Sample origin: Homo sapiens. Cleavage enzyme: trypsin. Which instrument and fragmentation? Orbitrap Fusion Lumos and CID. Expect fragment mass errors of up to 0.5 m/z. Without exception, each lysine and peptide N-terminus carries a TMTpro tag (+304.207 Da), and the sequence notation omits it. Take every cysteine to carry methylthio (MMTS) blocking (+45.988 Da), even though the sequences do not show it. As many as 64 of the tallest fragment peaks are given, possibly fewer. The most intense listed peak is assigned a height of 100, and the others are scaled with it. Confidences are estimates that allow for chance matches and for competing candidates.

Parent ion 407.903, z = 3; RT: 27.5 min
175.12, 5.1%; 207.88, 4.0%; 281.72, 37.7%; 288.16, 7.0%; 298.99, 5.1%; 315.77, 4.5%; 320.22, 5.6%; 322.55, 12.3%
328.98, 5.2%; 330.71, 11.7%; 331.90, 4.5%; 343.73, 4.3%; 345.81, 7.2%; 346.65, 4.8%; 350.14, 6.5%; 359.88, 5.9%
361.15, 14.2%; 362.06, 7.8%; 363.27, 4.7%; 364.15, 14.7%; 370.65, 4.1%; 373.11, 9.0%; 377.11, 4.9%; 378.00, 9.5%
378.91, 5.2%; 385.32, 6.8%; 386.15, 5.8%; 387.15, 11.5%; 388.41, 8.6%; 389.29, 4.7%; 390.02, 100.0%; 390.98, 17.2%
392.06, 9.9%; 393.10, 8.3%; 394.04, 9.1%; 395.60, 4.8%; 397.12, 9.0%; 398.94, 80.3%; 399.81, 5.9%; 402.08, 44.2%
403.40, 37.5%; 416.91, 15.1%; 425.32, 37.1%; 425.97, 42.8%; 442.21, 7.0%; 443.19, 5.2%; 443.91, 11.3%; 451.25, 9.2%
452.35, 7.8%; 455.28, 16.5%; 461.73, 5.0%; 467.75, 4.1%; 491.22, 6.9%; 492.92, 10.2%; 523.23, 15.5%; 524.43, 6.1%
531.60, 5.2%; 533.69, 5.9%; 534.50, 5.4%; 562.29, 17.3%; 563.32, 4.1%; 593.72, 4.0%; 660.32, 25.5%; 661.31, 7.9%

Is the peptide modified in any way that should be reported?
No, none.

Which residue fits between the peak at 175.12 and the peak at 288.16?
The gap amounts to 113.04; the matching residue is leucine or isoleucine (L/I) at residue mass 113.08.

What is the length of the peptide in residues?
Peptide length = 7 residues.

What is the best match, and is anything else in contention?
FAHHHLR (secure)

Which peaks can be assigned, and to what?
- 175.12: y1
- 281.72: y4++
- 288.16: y2
- 330.71: b3++
- 398.94: b4++
- 402.08: prec-H2O+++
- 425.32: y3
- 523.23: b2
- 562.29: y4
- 563.32: y4 isotope
- 660.32: b3
- 661.31: b3 isotope

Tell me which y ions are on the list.
y1, y2, y3 and y4.